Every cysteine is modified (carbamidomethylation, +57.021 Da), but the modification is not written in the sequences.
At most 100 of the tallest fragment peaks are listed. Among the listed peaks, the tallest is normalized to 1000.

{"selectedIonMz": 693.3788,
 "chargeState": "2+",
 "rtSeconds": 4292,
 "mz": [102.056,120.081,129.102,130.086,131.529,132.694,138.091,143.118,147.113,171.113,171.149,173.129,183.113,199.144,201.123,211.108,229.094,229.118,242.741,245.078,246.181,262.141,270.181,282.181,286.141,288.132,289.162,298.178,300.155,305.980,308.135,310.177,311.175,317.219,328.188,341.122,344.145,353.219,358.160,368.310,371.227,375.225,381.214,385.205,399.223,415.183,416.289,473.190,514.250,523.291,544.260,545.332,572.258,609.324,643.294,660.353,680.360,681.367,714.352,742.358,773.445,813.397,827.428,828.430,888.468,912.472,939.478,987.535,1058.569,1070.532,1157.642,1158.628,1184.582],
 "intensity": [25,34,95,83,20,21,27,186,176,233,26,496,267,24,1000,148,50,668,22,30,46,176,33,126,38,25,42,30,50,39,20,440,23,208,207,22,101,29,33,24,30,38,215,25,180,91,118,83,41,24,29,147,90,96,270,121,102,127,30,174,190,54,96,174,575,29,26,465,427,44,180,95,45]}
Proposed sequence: EVVAVDLDEVAVK
Certainty: 99%
Close rivals: none found
Mods: none
Molecular formula: C61H104N14O22
Calculated mass: 1384.7450 Da
Error: -1.4 ppm
Matched intensity: 69%
Species: Clostridioides difficile
Neutral mass: 1384.743 Da
Annotation: a(1) 102.056, y(1)-H2O 129.102, y(1)-NH3 130.086, int. VA-CO 143.118, y(1) 147.113, int. VA 171.113, int. VV-CO 171.149, int. VV 199.144, a(2) 201.123, b(2)-H2O 211.108, b(2) 229.118, int. DE 245.078, y(2) 246.181, int. VVA 270.181, int. AVD 286.141, int. EVA 300.155, b(3)-H2O 310.177, y(3) 317.219, b(3) 328.188, int. DLD 344.145, int. LDE 358.160, a(4) 371.227, b(4)-H2O 381.214, int. VAVD 385.205, b(4) 399.223, int. DEVA 415.183, y(4) 416.289, int. DLDE 473.190, y(5) 545.332, y(6) 660.353, y(7) 773.445, y(8) 888.468, y(9) 987.535, y(10) 1058.569, y(11) 1157.642
Probably co-isolated: SLNNQFASFIDK (2+, m/z 692.34): y(2) 262.141, y(3) 375.225, y(5) 609.324, y(6) 680.360, y(7) 827.428

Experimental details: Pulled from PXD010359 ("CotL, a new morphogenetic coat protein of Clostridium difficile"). The sample material stems from Clostridioides difficile 630. Experimental condition: strain: 630; material: spores; extract: total spore proteins, urea 8 M. Proteolytic enzyme: trypsin. The peptide ions were fragmented by HCD; the mass spectrometer was Q Exactive HF.